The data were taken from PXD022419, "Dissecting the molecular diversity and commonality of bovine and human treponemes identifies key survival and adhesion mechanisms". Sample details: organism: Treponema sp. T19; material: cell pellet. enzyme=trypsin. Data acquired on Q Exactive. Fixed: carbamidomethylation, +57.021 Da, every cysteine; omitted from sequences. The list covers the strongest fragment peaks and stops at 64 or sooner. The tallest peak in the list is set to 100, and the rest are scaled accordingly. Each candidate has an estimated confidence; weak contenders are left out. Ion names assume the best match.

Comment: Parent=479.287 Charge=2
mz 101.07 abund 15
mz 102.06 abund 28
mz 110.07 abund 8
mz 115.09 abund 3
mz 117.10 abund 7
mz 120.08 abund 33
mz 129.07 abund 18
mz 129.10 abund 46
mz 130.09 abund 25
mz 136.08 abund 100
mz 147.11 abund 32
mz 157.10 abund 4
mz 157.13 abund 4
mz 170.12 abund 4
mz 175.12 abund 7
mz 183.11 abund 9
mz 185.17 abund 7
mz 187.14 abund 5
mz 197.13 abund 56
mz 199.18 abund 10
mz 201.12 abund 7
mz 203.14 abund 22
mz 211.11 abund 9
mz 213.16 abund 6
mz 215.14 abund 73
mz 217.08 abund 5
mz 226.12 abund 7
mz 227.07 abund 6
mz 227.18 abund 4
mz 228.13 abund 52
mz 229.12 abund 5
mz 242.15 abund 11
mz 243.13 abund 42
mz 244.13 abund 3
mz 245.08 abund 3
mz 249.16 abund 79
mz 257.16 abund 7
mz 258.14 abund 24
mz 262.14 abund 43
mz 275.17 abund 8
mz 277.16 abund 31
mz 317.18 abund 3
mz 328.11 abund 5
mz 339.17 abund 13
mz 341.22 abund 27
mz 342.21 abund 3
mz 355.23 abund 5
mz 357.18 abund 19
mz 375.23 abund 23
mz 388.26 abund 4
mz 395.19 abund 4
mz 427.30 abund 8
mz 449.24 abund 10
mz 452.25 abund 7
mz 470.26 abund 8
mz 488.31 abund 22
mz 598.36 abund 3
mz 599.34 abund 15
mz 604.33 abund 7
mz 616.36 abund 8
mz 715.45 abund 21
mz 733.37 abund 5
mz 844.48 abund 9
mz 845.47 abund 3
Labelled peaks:
147.11	y_1
262.14	y_2
375.23	y_3
488.31	y_4
616.36	y_5
715.45	y_6
844.48	y_7
243.13	b_2
342.21	b_3
470.26	b_4
129.10	y_1-H2O
130.09	y_1-NH3
244.13	y_2-H2O
598.36	y_5-H2O
599.34	y_5-NH3
452.25	b_4-H2O
215.14	a_2
339.17	int EVQ-H2O
341.22	int VQL
355.23	int QLI
357.18	int EVQ
101.07	imm. Q
102.06	imm. E
Proposed peptides:
1. LEVQLIDK - 99%
Modifications: none
Molecular formula: C43H76N10O14
Share of listed intensity explained: 45%
Bonds covered: 7 of 7
From protein: Methyl-accepting chemotaxis protein (HMPREF9195_00557, A0AA87TFQ9)
Position in protein: 43-50
Precursor neutral mass: 956.559 Da